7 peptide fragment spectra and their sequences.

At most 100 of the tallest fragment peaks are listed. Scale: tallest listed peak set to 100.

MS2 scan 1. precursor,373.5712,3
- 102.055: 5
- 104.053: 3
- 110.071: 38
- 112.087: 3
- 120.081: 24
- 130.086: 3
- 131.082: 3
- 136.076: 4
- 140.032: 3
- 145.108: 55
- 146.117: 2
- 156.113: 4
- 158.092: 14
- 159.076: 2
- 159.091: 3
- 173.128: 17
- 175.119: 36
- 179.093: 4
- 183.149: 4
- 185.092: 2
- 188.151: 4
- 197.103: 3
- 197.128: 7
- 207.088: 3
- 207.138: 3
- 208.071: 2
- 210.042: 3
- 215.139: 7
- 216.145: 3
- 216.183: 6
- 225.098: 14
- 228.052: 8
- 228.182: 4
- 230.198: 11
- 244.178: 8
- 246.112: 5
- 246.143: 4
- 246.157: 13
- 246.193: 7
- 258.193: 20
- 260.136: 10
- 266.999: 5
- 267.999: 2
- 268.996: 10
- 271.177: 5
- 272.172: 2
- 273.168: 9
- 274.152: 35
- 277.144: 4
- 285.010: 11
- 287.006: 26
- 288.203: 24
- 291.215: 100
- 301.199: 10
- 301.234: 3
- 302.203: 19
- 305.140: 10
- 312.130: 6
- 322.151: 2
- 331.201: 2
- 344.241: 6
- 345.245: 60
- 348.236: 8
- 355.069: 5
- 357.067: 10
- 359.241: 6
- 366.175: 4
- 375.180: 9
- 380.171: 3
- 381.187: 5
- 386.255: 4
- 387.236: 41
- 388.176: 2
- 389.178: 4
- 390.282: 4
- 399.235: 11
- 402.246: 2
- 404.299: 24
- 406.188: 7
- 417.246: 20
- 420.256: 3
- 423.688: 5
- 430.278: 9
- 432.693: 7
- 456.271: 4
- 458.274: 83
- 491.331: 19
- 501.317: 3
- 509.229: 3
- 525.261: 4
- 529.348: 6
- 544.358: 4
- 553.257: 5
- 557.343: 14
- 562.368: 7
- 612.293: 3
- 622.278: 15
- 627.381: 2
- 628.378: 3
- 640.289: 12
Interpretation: [+144.1021]-ELAVASIK[+144.1021] - 99%
Annotated peaks: 102.055 is immonium E, 145.108 is whole tag, 246.157 is a1, 274.152 is b1, 291.215 is y1, 359.241 is a2, 387.236 is b2, 404.299 is y2, 430.278 is a3, 458.274 is b3, 491.331 is y3, 529.348 is a4, 544.358 is y4-H2O, 557.343 is b4, 562.368 is y4, 628.378 is b5

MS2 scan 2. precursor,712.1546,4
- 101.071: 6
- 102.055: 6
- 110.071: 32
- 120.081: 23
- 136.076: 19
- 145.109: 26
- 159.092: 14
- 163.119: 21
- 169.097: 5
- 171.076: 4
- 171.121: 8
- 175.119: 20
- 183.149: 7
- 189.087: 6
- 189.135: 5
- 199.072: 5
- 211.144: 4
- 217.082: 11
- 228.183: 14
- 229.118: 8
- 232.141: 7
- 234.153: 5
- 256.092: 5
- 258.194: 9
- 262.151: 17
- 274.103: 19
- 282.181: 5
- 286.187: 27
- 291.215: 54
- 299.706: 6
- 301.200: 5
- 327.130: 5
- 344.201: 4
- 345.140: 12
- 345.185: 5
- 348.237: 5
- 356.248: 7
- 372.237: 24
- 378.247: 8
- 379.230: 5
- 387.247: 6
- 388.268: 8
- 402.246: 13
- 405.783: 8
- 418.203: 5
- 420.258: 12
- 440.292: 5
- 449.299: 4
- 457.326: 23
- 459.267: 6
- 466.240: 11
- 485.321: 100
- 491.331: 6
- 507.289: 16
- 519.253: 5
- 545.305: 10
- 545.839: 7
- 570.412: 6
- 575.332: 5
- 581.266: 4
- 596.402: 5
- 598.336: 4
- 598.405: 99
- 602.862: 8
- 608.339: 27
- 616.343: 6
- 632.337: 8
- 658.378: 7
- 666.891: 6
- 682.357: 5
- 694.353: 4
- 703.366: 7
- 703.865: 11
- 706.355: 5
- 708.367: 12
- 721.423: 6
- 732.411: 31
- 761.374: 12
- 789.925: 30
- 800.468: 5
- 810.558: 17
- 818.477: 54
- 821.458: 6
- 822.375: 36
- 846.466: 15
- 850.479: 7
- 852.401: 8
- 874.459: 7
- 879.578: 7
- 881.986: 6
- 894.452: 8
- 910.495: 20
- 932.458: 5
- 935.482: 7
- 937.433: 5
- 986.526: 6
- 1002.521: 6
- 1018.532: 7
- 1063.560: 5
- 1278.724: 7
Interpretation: [+144.1021]-LNIIIVSEGAIDMQNK[+144.1021]PITSEK[+144.1021] - 99%
Annotated peaks: 101.071 is immonium Q, 102.055 is immonium E, 145.109 is whole tag, 171.076 is int. TS-H2O, 183.149 is int. PI-CO, 189.087 is int. TS, 199.072 is int. SE-H2O, 211.144 is int. PI, 217.082 is int. SE, 229.118 is int. ID, 256.092 is int. SEG-H2O, 258.194 is b1, 274.103 is int. SEG, 291.215 is y1, 345.140 is int. SEGA, 372.237 is b2, 387.247 is int. NK[+144.1021], 402.246 is y8+++, 420.258 is y2, 457.326 is a3, 485.321 is b3, 507.289 is y3, 545.839 is y7++, 570.412 is a4, 598.405 is b4, 602.862 is y8++, 608.339 is y4, 658.378 is y9-NH3++, 666.891 is y9++, 721.423 is y5, 732.411 is y10++, 789.925 is y11++, 800.468 is y6-H2O, 810.558 is b6, 818.477 is y6, 846.466 is y12++, 879.578 is b7-H2O, 881.986 is y13++, 910.495 is y14++, 1018.532 is y16++

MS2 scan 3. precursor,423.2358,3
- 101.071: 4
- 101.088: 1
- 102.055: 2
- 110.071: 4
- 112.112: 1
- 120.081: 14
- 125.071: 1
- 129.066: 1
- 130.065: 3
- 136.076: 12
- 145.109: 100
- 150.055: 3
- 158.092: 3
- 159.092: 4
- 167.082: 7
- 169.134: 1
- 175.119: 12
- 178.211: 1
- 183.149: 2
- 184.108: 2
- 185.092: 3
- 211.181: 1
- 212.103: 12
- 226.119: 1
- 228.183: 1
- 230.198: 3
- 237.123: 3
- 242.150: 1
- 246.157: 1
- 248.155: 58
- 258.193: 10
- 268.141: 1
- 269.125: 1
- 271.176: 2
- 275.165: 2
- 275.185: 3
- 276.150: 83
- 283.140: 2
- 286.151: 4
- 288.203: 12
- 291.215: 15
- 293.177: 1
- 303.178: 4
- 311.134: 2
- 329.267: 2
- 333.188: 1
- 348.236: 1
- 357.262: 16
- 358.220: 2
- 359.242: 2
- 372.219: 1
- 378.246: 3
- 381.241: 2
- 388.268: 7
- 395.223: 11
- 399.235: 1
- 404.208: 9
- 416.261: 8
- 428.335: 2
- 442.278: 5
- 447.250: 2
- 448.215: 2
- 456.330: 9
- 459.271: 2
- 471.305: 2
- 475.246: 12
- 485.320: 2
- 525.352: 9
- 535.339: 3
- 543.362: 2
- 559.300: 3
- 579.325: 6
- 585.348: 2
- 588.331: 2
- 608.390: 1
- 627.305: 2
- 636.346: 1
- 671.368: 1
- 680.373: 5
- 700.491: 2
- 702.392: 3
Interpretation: [+144.1021]-MQALTYLQR - 99%
Annotated peaks: 101.071 is immonium Q, 136.076 is immonium Y, 145.109 is whole tag, 158.092 is y1-NH3, 175.119 is y1, 242.150 is int. LQ, 248.155 is a1, 276.150 is b1, 286.151 is y2-NH3, 303.178 is y2, 399.235 is y3-NH3, 404.208 is b2, 416.261 is y3, 447.250 is a3, 475.246 is b3, 579.325 is y4, 588.331 is b4, 671.368 is b5-H2O, 680.373 is y5

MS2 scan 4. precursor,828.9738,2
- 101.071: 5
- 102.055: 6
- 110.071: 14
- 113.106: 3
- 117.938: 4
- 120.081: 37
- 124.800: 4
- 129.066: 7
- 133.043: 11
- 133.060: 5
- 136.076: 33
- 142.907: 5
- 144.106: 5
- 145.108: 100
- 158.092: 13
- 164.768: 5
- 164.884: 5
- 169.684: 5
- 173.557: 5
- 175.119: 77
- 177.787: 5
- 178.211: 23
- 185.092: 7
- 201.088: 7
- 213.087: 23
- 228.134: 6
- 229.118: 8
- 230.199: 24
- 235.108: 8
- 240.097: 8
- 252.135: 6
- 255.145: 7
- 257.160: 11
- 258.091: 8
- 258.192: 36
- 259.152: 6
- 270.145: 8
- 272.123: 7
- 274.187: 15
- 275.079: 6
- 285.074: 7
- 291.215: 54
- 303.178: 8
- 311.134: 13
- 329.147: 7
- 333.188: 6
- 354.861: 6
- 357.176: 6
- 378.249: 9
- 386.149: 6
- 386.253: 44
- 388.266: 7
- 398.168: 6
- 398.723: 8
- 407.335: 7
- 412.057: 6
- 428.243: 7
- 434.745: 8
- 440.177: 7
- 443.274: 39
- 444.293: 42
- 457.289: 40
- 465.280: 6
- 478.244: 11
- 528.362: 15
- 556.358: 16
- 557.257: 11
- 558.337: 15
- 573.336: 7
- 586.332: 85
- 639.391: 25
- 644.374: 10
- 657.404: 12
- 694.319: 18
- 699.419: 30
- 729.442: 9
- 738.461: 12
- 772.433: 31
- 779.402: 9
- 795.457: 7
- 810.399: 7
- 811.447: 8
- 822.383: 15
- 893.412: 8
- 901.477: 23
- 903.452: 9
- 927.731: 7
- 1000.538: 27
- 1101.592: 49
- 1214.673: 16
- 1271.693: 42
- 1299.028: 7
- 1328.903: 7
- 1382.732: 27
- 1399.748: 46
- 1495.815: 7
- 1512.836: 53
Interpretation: [+144.1021]-IQGLTVEQAEAVVR - 99%
Annotated peaks: 101.071 is immonium Q, 102.055 is immonium E, 145.108 is whole tag, 158.092 is y1-NH3, 175.119 is y1, 201.088 is int. AE, 229.118 is int. VE, 230.199 is a1, 257.160 is y2-NH3, 258.192 is b1, 272.123 is int. AEA, 274.187 is y2, 311.134 is int. EQA-H2O, 329.147 is int. EQA, 357.176 is int. VEQ, 386.253 is b2, 443.274 is b3, 444.293 is y4, 528.362 is a4, 556.358 is b4, 573.336 is y5, 639.391 is b5-H2O, 644.374 is y6, 657.404 is b5, 738.461 is b6-H2O, 772.433 is y7, 901.477 is y8, 1000.538 is y9, 1101.592 is y10, 1214.673 is y11, 1271.693 is y12, 1382.732 is y13-NH3, 1399.748 is y13

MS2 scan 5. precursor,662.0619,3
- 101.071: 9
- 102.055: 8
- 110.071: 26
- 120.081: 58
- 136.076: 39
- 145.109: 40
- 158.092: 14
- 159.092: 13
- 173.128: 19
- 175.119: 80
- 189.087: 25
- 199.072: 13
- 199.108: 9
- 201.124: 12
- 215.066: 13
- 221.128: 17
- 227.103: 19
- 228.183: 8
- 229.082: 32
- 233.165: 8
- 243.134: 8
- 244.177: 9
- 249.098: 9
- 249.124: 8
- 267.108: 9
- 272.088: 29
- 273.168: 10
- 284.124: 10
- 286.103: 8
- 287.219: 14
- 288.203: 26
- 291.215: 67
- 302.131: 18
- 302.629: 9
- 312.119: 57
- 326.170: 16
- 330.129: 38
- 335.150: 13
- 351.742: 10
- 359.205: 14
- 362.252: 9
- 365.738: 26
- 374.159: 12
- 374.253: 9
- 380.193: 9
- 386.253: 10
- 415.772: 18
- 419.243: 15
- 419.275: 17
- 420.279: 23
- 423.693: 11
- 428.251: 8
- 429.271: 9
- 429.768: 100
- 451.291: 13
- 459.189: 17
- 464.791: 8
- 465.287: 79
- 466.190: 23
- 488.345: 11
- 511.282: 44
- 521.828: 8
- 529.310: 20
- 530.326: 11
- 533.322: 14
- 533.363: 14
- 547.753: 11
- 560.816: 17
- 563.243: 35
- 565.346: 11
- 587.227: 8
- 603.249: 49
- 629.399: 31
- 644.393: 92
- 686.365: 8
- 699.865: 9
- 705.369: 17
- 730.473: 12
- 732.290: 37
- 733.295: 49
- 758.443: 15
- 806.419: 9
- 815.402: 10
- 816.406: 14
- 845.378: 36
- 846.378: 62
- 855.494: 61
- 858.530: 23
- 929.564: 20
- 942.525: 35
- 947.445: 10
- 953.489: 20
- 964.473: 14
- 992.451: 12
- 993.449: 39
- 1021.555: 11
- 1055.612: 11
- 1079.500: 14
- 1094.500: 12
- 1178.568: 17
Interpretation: [+144.1021]-AK[+144.1021]LEQALSPEVLELR - 99%
Annotated peaks: 101.071 is immonium Q, 102.055 is immonium E, 145.109 is whole tag, 158.092 is y1-NH3, 175.119 is y1, 288.203 is y2, 326.170 is int. PEV, 365.738 is b4++, 419.243 is y7-H2O++, 428.251 is y7++, 429.768 is b5++, 465.287 is b6++, 488.345 is b2, 521.828 is b7++, 530.326 is y4, 565.346 is b8++, 629.399 is y5, 730.473 is b4, 758.443 is y6, 855.494 is y7, 858.530 is b5, 929.564 is b6, 942.525 is y8, 1055.612 is y9

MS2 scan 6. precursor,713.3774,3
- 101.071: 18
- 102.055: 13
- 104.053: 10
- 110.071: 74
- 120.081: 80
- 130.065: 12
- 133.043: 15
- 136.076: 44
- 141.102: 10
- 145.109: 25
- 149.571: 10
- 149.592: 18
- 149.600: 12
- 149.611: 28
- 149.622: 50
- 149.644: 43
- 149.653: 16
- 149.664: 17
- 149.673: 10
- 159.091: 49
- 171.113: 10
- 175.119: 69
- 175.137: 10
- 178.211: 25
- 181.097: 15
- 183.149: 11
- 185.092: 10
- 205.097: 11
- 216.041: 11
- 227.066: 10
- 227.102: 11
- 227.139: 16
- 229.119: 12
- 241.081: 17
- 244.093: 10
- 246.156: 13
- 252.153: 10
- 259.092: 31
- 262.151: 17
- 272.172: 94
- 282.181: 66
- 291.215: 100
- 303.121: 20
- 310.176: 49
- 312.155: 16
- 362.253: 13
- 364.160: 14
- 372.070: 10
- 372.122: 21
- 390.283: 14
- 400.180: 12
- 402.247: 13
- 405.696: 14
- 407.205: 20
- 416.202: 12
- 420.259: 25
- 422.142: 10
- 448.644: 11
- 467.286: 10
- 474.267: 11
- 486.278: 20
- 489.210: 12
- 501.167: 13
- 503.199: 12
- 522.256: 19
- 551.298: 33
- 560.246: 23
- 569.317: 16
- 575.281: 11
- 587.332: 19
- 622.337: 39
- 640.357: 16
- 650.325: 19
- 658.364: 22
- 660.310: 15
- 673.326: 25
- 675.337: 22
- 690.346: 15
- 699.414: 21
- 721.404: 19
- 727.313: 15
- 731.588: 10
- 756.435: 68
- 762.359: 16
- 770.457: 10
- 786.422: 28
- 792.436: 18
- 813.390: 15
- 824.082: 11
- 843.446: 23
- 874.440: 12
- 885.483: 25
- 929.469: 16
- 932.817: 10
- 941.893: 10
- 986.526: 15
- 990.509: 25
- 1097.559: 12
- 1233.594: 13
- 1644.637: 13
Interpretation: [+144.1021]-NNITAQGFQDIAVAMEK[+144.1021] - 99%
Annotated peaks: 101.071 is immonium Q, 102.055 is immonium E, 104.053 is immonium M, 120.081 is immonium F, 145.109 is whole tag, 291.215 is y1, 402.247 is y2-H2O, 420.259 is y2, 486.278 is b3, 551.298 is y3, 569.317 is b4-H2O, 587.332 is b4, 622.337 is y4, 640.357 is b5-H2O, 658.364 is b5, 721.404 is y5, 786.422 is b6, 792.436 is y6, 843.446 is b7, 990.509 is b8, 1233.594 is b10

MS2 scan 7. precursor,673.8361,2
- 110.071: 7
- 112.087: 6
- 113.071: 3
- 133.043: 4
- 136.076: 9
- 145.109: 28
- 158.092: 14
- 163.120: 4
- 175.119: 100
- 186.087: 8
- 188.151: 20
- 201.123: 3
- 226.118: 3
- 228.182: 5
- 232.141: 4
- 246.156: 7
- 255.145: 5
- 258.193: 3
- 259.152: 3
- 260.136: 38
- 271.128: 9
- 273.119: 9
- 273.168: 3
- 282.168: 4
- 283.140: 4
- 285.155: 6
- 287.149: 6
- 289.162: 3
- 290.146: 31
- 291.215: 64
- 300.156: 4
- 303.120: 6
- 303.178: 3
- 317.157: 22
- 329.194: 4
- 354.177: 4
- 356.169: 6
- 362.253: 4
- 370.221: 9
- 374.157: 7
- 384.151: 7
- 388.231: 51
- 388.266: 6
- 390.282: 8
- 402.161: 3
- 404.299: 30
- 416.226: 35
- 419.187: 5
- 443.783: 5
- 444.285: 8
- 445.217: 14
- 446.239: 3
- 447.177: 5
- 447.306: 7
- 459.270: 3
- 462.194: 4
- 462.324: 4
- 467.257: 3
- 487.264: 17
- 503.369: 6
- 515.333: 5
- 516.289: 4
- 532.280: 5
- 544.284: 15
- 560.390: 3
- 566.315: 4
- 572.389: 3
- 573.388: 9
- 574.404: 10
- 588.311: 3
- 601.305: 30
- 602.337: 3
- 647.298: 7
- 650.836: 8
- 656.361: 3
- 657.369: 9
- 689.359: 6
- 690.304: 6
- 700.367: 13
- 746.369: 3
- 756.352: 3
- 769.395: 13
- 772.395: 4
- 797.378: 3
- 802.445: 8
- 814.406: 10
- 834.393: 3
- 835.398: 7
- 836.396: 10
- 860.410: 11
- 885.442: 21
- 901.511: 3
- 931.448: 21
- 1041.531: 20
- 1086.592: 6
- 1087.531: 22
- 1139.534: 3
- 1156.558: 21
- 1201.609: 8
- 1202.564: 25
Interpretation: [+144.1021]-DDSLDLSPQGR - 99%
Annotated peaks: 112.087 is immonium R-NH3, 145.109 is whole tag, 158.092 is y1-NH3, 175.119 is y1, 232.141 is y2, 260.136 is b1, 283.140 is int. PQG, 462.194 is b3, 544.284 is y5, 657.369 is y6, 690.304 is b5, 772.395 is y7, 1087.531 is y10

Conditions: Sample origin: Mus musculus. Sample conditions: material: sperm; itraq mix: Cmtm4 knockout and wild type. Cleavage enzyme: trypsin. Analysis was carried out on Q Exactive.